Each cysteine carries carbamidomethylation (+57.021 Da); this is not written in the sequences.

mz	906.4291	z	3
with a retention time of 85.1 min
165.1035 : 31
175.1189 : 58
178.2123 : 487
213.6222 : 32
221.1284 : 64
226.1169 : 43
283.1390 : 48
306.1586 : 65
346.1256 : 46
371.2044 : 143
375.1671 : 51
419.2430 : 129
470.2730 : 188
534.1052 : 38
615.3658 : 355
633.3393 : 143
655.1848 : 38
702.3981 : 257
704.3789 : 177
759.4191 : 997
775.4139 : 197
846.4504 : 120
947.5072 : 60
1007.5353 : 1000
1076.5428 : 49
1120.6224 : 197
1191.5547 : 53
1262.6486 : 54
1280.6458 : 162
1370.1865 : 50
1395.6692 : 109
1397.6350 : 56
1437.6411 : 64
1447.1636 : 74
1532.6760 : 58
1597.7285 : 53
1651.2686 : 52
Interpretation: AGK[GG]VYAAATEDMDCLTFGSPVLMR
Assignment confidence: near certain, 99%
Mods: a diglycine remnant of ubiquitin on K3
Formula: C116H185N31O38S3
Mass error: -0.2 ppm
Bond coverage: 19 of 23
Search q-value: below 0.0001
Measured neutral mass: 2716.265 Da
Stretches of unproven order: A1-K3, T16-F17, P20-V21
Peaks accounted for: y9 = 1007.5353, y7 = 759.4191, y5 = 615.3658, y6 = 702.3981, y10 = 1120.6224, b7 = 775.4139, b4 = 470.2730, b6 = 704.3789, y11 = 1280.6458, b5 = 633.3393, b3 = 371.2044, y3 = 419.2430, b8 = 846.4504, y12 = 1395.6692, y2 = 306.1586, b13 = 1437.6411, b9 = 947.5072, y1 = 175.1189, y11-H2O = 1262.6486, b11 = 1191.5547, b10 = 1076.5428, int(TED) = 346.1256

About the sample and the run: The sample is from Homo sapiens. Sample details: strain: HEK293T; material: cells; genotype: mysterin RING finger mutant (H4014N) overexpression; extract: K-ε-GG ubiquitin remnant peptide enrichment. Enzyme: trypsin. Peptides were fragmented with HCD and the spectra were recorded on Orbitrap Fusion Lumos.